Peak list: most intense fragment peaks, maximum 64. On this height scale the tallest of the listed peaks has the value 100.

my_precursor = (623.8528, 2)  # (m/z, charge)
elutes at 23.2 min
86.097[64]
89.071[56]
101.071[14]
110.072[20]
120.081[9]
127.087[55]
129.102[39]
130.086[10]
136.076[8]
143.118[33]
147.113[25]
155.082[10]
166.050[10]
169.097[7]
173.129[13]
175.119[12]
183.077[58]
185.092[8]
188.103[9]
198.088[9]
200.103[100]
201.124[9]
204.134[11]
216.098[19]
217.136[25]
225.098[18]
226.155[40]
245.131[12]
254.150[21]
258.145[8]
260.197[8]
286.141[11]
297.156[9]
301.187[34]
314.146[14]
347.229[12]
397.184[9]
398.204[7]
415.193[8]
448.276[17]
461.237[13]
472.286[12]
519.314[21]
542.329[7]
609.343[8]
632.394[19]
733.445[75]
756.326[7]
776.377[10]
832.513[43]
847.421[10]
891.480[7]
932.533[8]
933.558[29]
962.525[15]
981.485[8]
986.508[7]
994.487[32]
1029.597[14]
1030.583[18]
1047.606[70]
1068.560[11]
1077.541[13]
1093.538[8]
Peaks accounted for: 147.113 (y1), 260.197 (y2), 347.229 (y3), 448.276 (y4), 519.314 (y5), 632.394 (y6), 733.445 (y7), 832.513 (y8), 933.558 (y9), 1047.606 (y10), 200.103 (b2), 314.146 (b3), 415.193 (b4), 129.102 (y1-H2O), 130.086 (y1-NH3), 1029.597 (y10-H2O), 1030.583 (y10-NH3), 183.077 (b2-NH3), 397.184 (b4-H2O), 173.129 (int TV-CO), 188.103 (int NT-CO), 198.088 (int NT-H2O), 201.124 (int TV), 216.098 (int NT), 86.097 (imm(L/I)), 101.071 (imm(Q))
Proposed sequence: AQNTVTLATSIK
Match confidence: 0.99
PTMs: none
Chemical formula: C53H95N15O19
Share of listed intensity explained: 55%
Bond coverage: 10 of 11
Protein: Citramalyl-CoA lyase, mitochondrial (CLYBL, Q8N0X4)
Protein positions: 327-338
Taxon: Homo sapiens
Neutral mass: 1245.691 Da
Stretches of unproven order: A1-Q2

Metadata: Species: Homo sapiens. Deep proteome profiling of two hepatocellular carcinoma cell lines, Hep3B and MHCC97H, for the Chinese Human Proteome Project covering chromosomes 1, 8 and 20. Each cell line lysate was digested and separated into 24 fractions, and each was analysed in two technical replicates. Conditions of this sample: run type: fraction series; strain: Hep3B; material: cells; health: hepatocellular carcinoma; method: Q Exactive, data-dependent LC-MS/MS; fraction: fraction 5. Peptide fragmentation: HCD.